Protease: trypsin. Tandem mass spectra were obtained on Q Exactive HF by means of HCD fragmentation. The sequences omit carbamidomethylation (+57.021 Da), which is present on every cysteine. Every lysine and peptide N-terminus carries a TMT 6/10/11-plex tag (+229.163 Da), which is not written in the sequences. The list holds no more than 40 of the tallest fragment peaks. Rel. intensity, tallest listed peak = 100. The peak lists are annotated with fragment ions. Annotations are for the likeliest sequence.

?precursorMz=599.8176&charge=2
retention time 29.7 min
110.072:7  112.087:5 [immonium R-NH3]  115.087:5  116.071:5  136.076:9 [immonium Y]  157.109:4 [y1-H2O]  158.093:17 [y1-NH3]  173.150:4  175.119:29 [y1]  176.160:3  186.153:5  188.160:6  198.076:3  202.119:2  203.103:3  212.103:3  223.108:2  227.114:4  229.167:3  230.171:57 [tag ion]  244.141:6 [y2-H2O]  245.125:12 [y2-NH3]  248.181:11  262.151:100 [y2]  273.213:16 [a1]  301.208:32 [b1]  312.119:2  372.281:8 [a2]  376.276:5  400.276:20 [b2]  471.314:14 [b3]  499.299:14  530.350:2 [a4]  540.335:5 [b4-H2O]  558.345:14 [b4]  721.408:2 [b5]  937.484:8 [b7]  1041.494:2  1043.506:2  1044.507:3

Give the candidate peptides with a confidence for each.
AVASYTDSR [near certain, 99%]